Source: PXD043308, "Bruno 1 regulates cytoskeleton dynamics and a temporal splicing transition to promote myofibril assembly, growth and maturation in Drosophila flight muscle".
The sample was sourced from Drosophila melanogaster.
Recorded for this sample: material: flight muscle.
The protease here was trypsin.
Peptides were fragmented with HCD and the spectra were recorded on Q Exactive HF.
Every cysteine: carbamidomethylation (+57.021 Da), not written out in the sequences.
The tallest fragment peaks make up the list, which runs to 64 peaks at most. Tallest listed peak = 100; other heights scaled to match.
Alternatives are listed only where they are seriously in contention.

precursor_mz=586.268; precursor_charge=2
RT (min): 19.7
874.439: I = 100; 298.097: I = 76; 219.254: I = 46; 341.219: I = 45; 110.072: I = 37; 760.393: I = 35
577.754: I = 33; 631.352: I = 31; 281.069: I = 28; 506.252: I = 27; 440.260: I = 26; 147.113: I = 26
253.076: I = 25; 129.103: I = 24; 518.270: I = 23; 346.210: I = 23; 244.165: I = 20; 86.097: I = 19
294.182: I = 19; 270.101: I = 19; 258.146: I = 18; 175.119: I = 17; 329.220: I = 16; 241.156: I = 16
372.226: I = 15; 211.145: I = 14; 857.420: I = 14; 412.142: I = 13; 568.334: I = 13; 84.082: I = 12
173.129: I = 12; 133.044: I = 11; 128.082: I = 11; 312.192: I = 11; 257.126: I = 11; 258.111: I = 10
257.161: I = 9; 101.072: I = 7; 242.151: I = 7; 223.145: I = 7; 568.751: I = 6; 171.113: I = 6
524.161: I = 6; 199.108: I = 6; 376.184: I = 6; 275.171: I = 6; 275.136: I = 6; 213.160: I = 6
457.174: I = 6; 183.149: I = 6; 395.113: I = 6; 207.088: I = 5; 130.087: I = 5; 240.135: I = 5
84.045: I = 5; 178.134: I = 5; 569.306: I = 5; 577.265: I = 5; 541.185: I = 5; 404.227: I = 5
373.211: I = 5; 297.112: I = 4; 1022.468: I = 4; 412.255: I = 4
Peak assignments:
874.439	y7
298.097	b2
110.072	immonium H
760.393	y6
577.754	parent-NH3^2
631.352	y5
506.252	y8^2
518.270	y4
86.097	immonium L/I
270.101	a2
175.119	y1
857.420	y7-NH3
412.142	b3
133.044	a1
101.072	immonium Q
524.161	b4-NH3
395.113	b3-NH3
84.045	immonium E-H2O
577.265	parent-H2O^2
541.185	b4
404.227	y3
Sequence: CHNELNQTR (prob. 0.99)
Modified residues: only the fixed ones | Share of listed intensity explained: 47% | Backbone bonds with an ion: 7 of 8 | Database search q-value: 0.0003 | Observed mass: 1170.521 Da | Peptide ends: one end was not made by the enzyme | Stretches of unproven order: Q7-T8